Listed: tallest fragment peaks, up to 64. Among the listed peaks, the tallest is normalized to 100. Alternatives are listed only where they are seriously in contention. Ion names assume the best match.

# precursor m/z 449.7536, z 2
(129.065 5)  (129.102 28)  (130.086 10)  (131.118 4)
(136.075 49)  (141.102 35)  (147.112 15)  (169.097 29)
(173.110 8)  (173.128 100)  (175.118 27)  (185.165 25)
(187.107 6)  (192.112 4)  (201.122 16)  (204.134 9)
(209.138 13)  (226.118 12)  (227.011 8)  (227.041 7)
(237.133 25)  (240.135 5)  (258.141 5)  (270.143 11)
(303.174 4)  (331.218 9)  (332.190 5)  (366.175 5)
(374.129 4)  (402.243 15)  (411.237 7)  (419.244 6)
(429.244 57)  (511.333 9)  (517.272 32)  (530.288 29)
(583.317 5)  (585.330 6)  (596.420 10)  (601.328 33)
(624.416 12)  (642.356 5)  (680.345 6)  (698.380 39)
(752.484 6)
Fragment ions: 129.102: y(1)-H2O, 130.086: y(1)-NH3, 141.102: internal PA-CO, 147.112: y(1), 169.097: internal PA, 173.128: a(2), 187.107: y(2)-NH3, 201.122: b(2), 204.134: y(2), 226.118: internal PQ, 270.143: internal PAT, 332.190: y(3), 429.244: y(4), 530.288: y(5), 583.317: y(6)-H2O, 601.328: y(6), 698.380: y(7)
Hits:
* SLPATPQGK (prob. 0.99)
Chemical formula: C39H67N11O13
Monoisotopic mass: 897.4920 Da
Matched intensity: 58%
Backbone bonds with an ion: 7 of 8
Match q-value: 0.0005
Protein: Chromatin assembly factor 1 subunit A (CHAF1A, Q13111)
Position in protein: 255-263
Observed mass: 897.493 Da

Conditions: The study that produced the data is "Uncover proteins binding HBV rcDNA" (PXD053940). The sample originates from Homo sapiens. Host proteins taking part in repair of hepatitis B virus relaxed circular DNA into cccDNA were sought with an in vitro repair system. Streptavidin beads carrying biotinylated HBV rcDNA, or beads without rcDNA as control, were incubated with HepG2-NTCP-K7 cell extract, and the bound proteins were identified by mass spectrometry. Experimental condition: strain: HepG2-NTCP-K7; material: cell extract; time: 5 min; extract: streptavidin bead pull-down, urea elution. Proteins were proteolysed with trypsin. The spectra come from Orbitrap Exploris 480, and fragmentation was by HCD.